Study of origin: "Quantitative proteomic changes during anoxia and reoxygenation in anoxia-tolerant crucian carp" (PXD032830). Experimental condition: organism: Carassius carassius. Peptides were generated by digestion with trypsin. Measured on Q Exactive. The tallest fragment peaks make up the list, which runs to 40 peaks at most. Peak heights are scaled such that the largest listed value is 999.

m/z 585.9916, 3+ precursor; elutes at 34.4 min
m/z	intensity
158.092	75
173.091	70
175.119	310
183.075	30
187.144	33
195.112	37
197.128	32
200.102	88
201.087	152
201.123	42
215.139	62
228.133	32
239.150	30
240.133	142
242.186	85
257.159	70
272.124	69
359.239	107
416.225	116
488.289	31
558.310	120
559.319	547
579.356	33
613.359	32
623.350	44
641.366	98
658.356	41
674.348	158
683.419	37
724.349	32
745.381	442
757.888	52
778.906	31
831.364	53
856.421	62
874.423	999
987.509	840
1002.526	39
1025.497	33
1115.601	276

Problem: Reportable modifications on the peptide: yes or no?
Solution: No, none.

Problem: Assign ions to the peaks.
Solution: 175.119 -> y1 +R, 359.239 -> y3 +LA, 488.289 -> y4 +E, 559.319 -> y5 +A, 674.348 -> y6 +D, 745.381 -> y7 +A, 874.423 -> y8 +E, 987.509 -> y9 +I, 1115.601 -> y10 +K, 558.310 -> y10²⁺, 757.888 -> y14²⁺, 242.186 -> b2 +LK, 257.159 -> b5²⁺ +AEA, 641.366 -> b6 +Q, 158.092 -> y1-NH3, 856.421 -> y8-H2O, 623.350 -> b6-H2O, 173.091 -> int. AE-CO, 183.075 -> int. AE-H2O, 200.102 -> int. AQ, 201.087 -> int. AE, 272.124 -> int. AEA

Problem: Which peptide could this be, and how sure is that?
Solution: LKAEAQKIEADAELAR
Probability correct: 99%

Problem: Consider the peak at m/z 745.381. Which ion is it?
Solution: The signal at m/z 745.381 corresponds to y7, namely the last 7 residues (ADAELAR), charge 1+.